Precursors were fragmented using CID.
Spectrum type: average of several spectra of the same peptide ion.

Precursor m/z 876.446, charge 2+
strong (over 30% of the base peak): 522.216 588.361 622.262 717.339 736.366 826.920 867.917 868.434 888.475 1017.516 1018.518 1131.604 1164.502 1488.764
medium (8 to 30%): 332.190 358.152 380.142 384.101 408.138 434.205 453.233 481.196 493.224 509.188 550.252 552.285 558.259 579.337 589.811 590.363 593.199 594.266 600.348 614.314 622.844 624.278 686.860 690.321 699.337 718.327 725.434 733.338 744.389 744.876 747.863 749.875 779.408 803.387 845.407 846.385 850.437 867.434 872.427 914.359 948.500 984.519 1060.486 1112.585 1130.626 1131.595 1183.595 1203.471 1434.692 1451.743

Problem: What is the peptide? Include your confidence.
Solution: TYN(deam)ELLEYHTVLQK, probability 99%

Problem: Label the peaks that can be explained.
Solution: b5 = 622.262; y7 = 888.475; b9 = 1164.502; y8 isotope = 1018.518; y8 = 1017.516; prec-NH3^2+ = 867.917; y5 = 588.361; b6-H2O = 717.339; b3 = 380.142; y9 = 1130.626; y11^2+ = 686.860; y12^2+ = 744.389; N(deam)EL internal = 358.152; prec-H2O^2+ = 867.434; b7-H2O = 846.385; YN(deam)E internal = 408.138; b4 = 509.188; b6-NH3 = 718.327; a5 = 594.266; b10-H2O^2+ = 624.278; y9-H2O = 1112.585; y6 = 725.434; b13^2+ = 803.387

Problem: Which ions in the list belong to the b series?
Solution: b3, b4, b5, b9 and b13.

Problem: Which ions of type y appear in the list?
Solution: y5, y6, y7, y8, y9, y11 and y12.

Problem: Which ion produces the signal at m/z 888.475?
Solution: Ion: y7. m/z: 888.475. Corresponds to the last 7 residues (YHTVLQK), charge 1+.